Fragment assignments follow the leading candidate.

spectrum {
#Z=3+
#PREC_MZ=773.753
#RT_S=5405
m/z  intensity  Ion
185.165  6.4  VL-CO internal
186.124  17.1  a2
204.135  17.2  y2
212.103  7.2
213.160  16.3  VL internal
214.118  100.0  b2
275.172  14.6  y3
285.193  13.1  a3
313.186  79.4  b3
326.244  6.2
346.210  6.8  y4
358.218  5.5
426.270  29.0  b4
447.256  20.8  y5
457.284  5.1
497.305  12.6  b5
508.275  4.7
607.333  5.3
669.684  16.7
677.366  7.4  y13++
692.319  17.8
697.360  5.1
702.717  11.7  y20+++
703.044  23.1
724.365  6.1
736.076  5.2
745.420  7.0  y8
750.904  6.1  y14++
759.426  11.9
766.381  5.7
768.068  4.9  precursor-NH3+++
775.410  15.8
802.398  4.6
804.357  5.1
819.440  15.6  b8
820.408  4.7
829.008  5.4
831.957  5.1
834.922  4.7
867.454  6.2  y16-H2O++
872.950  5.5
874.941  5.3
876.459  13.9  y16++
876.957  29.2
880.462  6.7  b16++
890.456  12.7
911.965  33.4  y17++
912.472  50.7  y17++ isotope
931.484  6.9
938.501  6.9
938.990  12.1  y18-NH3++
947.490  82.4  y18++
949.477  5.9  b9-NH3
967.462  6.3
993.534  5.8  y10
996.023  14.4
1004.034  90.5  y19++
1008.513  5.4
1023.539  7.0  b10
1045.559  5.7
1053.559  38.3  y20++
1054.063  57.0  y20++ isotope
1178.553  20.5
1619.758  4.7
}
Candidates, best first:
- [Carbamyl]-AVVLAANHFGRFFTGQITAAGK (0.99)
Modifications: carbamylation on the N-terminus
Chemical formula: C106H163N31O28
Theoretical neutral mass: 2318.2284 Da
Intensity explained: 73%
Bond coverage: 15 of 21
Order not fixed by the main ion series: A1-V2, N7-H8, R11-F12, F13-T14, G15-Q16, G21-K22

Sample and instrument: In terms of species, the sample is from Homo sapiens. Experimental condition: strain: U2OS; treatment: untreated; time: 0 h; extract: His10-SUMO-2 conjugate purification (denaturing). Enzymatic digestion was performed using trypsin. Ion dissociation was performed by HCD.